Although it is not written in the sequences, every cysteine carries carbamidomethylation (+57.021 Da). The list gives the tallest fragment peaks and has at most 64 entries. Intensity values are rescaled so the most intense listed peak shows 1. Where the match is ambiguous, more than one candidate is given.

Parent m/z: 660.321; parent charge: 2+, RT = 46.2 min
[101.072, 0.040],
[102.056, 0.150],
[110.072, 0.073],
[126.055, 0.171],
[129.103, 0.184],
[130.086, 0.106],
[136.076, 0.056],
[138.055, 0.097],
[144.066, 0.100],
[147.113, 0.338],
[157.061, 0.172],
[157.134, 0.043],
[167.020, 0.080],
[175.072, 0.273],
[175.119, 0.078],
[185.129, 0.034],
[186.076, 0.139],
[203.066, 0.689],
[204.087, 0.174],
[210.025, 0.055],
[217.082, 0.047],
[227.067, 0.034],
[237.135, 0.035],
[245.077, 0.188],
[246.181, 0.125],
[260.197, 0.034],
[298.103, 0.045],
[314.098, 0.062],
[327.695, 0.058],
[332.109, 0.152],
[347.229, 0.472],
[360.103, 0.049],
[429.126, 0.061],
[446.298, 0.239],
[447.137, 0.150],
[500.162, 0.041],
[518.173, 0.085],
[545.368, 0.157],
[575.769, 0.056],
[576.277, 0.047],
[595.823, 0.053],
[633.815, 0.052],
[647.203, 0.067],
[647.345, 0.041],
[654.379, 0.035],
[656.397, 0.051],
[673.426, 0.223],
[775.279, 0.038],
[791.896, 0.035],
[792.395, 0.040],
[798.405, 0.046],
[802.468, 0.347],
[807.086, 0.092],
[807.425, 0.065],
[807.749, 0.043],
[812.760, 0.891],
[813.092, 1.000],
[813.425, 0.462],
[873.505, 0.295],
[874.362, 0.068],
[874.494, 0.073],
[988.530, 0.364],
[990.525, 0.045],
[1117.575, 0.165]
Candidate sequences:
#1 SDEDAEQVVTVK [almost certain, 99%]
Modifications: none
Chemical formula: C54H90N14O24
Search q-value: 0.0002
Organism: Pristionchus pacificus
Observed mass: 1318.627 Da
Explained peaks:
- imm. Q, 101.072
- imm. E, 102.056
- y1-H2O, 129.103
- y1-NH3, 130.086
- y1, 147.113
- a2, 175.072
- b2, 203.066
- int(DE-CO), 217.082
- int(DE-H2O), 227.067
- int(DE), 245.077
- y2, 246.181
- b3-H2O, 314.098
- b3, 332.109
- y3, 347.229
- int(DED), 360.103
- b4-H2O, 429.126
- y4, 446.298
- b4, 447.137
- b5-H2O, 500.162
- b5, 518.173
- y5, 545.368
- y6-NH3, 656.397
- y6, 673.426
- b7, 775.279
- y7, 802.468
- y8, 873.505
- y9, 988.530
- y10, 1117.575

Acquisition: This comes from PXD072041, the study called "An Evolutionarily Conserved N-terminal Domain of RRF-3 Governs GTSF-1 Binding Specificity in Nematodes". Species listed for the study: Caenorhabditis briggsae and Pristionchus pacificus. Gravid adult lysate immunoprecipitation; short SDS-PAGE run, in-gel trypsin digestion, StageTip desalting; nano-LC C18 94 min gradient on Q Exactive Plus, top 10 data-dependent acquisition, label-free quantification with MaxQuant. Experimental condition: material: whole animals (gravid adults); genotype: wild type; treatment: IgG control (rabbit IgG); time: adult; extract: immunoprecipitation. Digestion protease: trypsin. Measured on Q Exactive Plus (HCD).